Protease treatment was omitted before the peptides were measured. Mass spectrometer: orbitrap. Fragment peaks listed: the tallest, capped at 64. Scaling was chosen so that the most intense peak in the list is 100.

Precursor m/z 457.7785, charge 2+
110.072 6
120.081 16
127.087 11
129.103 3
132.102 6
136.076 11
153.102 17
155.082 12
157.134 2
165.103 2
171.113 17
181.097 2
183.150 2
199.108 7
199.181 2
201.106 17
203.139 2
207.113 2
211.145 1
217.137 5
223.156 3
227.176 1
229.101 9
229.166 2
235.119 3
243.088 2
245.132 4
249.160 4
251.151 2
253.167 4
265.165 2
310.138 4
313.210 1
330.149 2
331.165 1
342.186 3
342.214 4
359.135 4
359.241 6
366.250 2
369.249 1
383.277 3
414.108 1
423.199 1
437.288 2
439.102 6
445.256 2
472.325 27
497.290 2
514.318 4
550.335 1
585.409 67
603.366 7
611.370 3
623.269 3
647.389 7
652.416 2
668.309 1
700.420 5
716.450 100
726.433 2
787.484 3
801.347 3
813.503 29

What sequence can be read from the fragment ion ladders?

The uncharged mass of the precursor at m/z 457.7785 (2+) is 913.542 Da.

y series | from C-terminus | start H2O + H+ (19.018):
y1 132.102: +113.084 = L/I
y2 203.139: +71.037 = A
y3 359.241: +156.102 = R
y4 472.325: +113.084 = L/I
y5 585.409: +113.084 = L/I
y6 716.450: +131.041 = M
y7 813.503: +97.053 = P
Spacing between the final y ion and MH+: 101.05 = T

b series read N-terminus first; origin at a proton (1.007):
b2 199.108: +198.101 = possibly P + T (order not shown)
b3 330.149: +131.041 = M

Matched peptide: TPMLLRAL. Calculated mass: 913.542 Da. The mass differences alone cannot distinguish L from I.

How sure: secure
Fragment matches:
mz,ion
132.102,y1
203.139,y2
359.241,y3
472.325,y4
585.409,y5
716.450,y6
813.503,y7
199.108,b2
330.149,b3
342.214,y3-17
181.097,b2-18
171.113,a2
199.181,LL-28 internal
201.106,PM-28 internal
217.137,ML-28 internal
227.176,LL internal
229.101,PM internal
245.132,ML internal
342.186,PML internal
383.277,LLR internal
514.318,MLLR internal
611.370,PMLLR internal